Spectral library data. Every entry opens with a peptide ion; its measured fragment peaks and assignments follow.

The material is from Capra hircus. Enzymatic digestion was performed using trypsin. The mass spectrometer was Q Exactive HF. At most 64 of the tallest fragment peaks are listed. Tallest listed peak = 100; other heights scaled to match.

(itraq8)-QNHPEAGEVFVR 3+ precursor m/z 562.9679
110.071 100% = immonium H
547.312 25% = b(2)
175.119 21% = y(1)
777.426 19% = y(7)
201.183 19%
433.268 18% = b(1)
1003.520 18% = y(9)
906.466 17% = y(8)
153.108 17%
451.316 15%
199.108 15% = internal-PE-CO
219.193 12%
320.177 11%
147.110 11%
203.184 10%
323.222 10%
328.691 10%
305.210 9% = whole tag
227.103 9% = internal-PE
221.195 9%
205.191 9%
145.100 9%
159.104 7%
227.415 7%
684.371 7% = b(3)
141.093 7%
519.314 7% = a(2)
706.388 7% = y(6)
532.339 7%
102.055 6% = immonium E
418.293 6%
656.373 6% = a(3)
820.427 6%
143.108 6%
484.204 6% = internal-PEAGE
139.086 5%
215.140 5%
584.287 5% = b(8)++
136.076 5%
888.465 4% = y(8)-H2O
163.112 4%
502.283 4%
298.139 4% = internal-PEA
163.096 4%
598.981 4%
223.201 3%
158.093 3% = y(1)-NH3
157.097 3%
257.161 3% = y(2)-NH3
455.739 3% = b(5)++
546.260 3%
190.060 3%
274.187 3% = y(2)
258.109 3% = internal-EAG
342.689 3% = b(3)++
492.274 3%
179.093 3%
189.090 3%
301.126 3%
611.336 2%
357.180 2%
171.076 2%
570.284 2%
149.116 2%
ID confidence: high